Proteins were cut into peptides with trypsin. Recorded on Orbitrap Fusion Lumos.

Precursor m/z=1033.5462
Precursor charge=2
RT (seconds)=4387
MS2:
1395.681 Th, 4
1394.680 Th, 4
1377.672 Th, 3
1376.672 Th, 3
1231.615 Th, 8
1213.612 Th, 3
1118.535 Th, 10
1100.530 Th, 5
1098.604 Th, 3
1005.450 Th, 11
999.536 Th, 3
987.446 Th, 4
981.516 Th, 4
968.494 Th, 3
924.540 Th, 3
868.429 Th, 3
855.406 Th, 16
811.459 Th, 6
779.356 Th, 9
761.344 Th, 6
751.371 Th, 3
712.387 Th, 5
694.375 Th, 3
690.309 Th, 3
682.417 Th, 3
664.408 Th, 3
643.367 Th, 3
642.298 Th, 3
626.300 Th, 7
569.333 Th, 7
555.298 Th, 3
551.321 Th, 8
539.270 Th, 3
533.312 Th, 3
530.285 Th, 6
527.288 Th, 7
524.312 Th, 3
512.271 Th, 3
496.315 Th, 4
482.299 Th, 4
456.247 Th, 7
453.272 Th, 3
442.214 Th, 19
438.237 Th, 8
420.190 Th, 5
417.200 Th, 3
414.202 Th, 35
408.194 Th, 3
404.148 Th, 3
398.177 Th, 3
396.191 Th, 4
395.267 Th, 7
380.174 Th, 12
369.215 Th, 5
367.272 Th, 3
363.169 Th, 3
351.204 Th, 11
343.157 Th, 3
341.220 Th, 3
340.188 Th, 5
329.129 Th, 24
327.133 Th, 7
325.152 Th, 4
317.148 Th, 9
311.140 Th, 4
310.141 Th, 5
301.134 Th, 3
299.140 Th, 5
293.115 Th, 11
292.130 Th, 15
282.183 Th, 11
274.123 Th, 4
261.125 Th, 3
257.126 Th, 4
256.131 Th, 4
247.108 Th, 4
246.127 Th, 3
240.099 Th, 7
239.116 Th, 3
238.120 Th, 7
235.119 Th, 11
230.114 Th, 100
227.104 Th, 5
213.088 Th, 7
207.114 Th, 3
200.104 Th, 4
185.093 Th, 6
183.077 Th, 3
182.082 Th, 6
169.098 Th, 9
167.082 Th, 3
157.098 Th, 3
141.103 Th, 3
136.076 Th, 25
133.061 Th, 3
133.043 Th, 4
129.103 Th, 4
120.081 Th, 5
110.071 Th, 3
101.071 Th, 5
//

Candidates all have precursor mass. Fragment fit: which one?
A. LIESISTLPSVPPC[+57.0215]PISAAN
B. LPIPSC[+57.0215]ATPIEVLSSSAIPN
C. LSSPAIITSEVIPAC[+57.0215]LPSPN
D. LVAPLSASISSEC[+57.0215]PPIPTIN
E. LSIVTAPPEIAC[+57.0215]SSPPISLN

Choice C, LSSPAIITSEVIPAC[+57.0215]LPSPN.

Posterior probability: 99%
Marked peaks: imm C(cam) at 133.043, y1 at 133.061, y2-NH3 at 213.088, y2 at 230.114, internal SPA-H2O at 238.120, internal SPA at 256.131, internal PAI at 282.183, y3-H2O at 299.140, y3 at 317.148, internal PAC[+57.0215] at 329.129, internal SPAI at 369.215, internal PAII at 395.267, y4-H2O at 396.191, y4 at 414.202, internal TSEV at 417.200, b5-H2O at 438.237, internal IPAC[+57.0215] at 442.214, b5 at 456.247, internal PAIIT at 496.315, y5 at 527.288, internal PAC[+57.0215]LP at 539.270, b6-H2O at 551.321, b6 at 569.333, internal PAC[+57.0215]LPS at 626.300, b7-H2O at 664.408, b7 at 682.417, y8 at 855.406, y9 at 968.494, b10 at 999.536, b11 at 1098.604